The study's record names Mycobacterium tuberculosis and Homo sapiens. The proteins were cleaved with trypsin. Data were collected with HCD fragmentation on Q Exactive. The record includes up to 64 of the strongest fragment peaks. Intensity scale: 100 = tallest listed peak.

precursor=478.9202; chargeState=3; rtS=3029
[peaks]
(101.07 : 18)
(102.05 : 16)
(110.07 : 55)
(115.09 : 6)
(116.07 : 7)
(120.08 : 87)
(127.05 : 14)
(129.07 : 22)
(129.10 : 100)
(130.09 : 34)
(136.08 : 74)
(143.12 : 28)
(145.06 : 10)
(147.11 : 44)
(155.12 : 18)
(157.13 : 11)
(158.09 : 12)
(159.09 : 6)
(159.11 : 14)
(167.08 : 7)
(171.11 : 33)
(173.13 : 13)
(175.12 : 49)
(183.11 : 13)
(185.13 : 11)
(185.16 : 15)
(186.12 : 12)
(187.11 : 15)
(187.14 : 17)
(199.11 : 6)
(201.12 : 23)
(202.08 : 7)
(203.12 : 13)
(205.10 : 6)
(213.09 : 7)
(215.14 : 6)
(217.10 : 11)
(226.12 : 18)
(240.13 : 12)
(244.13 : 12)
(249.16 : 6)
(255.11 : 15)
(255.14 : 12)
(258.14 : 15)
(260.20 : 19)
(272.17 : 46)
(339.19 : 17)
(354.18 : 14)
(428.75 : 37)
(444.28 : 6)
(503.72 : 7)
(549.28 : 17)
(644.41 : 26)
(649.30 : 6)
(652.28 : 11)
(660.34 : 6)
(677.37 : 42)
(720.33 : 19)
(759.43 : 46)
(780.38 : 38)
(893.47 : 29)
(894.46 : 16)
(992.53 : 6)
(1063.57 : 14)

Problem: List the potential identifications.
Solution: AGGSVAVLCPYNRK [confident]

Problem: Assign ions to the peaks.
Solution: y1-H2O+ (129.10), Y immonium (136.08), y1+ (147.11), y5+ (677.37), y6+ (780.38), y1-NH3+ (130.09), y7+ (893.47), b2+ (129.07), a2+ (101.07), GSV-H2O internal (226.12), y5++ (339.19), b4-H2O+ (255.11), SVA internal (258.14), y9+ (1063.57), b5-H2O+ (354.18), a3+ (158.09), SVA-H2O internal (240.13), GSV internal (244.13), GGS internal (202.08), y8+ (992.53), y5-NH3+ (660.34)

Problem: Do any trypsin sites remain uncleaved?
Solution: 1, located after R13.

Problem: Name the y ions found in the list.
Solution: y1, y5, y6, y7, y8 and y9.

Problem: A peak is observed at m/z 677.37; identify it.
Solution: Identity of m/z 677.37: y5+ - the last 5 residues (PYNRK), charge 1+.